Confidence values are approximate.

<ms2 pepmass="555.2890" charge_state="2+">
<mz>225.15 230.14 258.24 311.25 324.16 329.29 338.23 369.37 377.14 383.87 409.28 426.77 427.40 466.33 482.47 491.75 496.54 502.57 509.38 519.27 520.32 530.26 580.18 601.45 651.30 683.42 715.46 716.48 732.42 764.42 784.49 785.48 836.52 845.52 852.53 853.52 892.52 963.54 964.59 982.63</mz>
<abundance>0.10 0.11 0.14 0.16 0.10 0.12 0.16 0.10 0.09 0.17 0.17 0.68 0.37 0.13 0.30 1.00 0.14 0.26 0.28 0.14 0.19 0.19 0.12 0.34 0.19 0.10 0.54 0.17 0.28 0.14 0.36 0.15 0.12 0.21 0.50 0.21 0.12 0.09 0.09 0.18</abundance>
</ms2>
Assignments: 530.26 y5 | 601.45 y6 | 715.46 y7 | 852.53 y8 | 426.77 y8++ | 491.75 y9++ | 258.24 b2 | 509.38 b4 | 580.18 b5 | 651.30 b6 | 764.42 b7 | 892.52 b8 | 963.54 b9 | 329.29 y3-NH3 | 377.14 b3-H2O | 230.14 a2 | 482.47 b9++ or y9-H2O++ | 716.48 y7 iso1 | 853.52 y8 iso1
Hits:
#1 [Carbamidomethyl]-AEHNAALQAK [45%]
#2 AE[Carbamidomethyl]HNAALQAK [25%]
The fragments leave the site open.
Observed mass: 1108.563 Da

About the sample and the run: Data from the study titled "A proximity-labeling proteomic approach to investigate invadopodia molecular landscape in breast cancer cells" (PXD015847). The sample was obtained from Homo sapiens. For digestion, trypsin was used. Data acquired on LTQ Orbitrap Velos. Fragments were measured at unit resolution, so match them within 0.5 m/z.